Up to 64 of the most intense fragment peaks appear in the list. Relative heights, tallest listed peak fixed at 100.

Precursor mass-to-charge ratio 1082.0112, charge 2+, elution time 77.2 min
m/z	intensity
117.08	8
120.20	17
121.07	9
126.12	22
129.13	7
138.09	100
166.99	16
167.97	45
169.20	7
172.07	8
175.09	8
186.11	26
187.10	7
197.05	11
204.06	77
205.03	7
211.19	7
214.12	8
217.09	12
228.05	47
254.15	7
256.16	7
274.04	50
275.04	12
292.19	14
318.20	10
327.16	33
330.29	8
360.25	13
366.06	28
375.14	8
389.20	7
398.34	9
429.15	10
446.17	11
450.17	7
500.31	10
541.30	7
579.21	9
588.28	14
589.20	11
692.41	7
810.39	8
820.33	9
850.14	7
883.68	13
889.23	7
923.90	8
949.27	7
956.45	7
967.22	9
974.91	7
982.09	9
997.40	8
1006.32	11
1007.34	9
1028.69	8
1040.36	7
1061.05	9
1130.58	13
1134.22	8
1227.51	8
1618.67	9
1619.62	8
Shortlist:
#1 VQVAFPFDEYFQIECEAK (99%)
Mods: none
Calculated mass: 2162.0030 Da
Backbone bonds with an ion: 10 of 17
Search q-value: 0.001
Species: Homo sapiens
Order taken from the database: V1-Q2, P6-E9, C15-K18
Assignments: 450.17 [y4], 579.21 [y5 +E], 692.41 [y6 +I], 820.33 [y7 +Q], 967.22 [y8 +F], 1130.58 [y9 +Y], 1618.67 [y13], 883.68 [y14²⁺ +F], 228.05 [b2 +VQ], 327.16 [b3 +V], 398.34 [b4 +A], 129.13 [y1-H2O], 330.29 [y3-NH3], 949.27 [y8-H2O], 211.19 [b2-NH3], 120.20 [immonium F], 1619.62 [y13+i]

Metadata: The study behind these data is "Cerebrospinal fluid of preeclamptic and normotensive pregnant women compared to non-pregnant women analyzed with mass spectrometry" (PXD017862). Source species: Homo sapiens. Recorded for this sample: material: cerebrospinal fluid. Digested with trypsin. Spectra were acquired by HCD fragmentation; the instrument was Orbitrap Fusion Lumos. MS2 resolution: low (0.5 m/z tolerance).